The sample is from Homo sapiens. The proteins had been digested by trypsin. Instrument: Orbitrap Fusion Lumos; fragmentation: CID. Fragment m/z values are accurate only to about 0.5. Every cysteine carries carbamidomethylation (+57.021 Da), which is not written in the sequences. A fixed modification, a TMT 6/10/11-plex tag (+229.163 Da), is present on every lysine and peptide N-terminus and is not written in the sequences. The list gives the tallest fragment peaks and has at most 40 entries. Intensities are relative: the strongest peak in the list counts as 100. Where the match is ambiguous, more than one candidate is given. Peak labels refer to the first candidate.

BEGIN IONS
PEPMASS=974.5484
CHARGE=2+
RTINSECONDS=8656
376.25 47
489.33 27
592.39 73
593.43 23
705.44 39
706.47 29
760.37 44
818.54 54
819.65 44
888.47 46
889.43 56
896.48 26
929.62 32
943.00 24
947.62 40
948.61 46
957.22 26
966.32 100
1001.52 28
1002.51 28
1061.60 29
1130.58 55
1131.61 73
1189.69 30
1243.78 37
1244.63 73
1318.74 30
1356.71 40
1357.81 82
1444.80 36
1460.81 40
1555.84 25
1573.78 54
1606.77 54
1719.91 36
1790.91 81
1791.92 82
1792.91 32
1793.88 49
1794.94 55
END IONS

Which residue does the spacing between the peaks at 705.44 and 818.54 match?
Peak-to-peak difference 113.10; matches leucine or isoleucine (L/I), residue mass 113.08.

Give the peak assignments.
376.25 = y1+ | 592.39 = y3+ | 705.44 = y4+ | 818.54 = y5+ | 947.62 = y6+ | 760.37 = b4+ | 888.47 = b5+ | 1001.52 = b6+ | 1130.58 = b7+ | 1243.78 = b8+ | 1356.71 = b9+ | 1555.84 = b11-NH3+ | 593.43 = y3+ isotope

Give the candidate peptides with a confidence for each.
LCQEQLELLSEK [0.99]

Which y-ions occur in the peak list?
y1, y3, y4, y5 and y6.

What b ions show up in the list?
b4, b5, b6, b7, b8 and b9.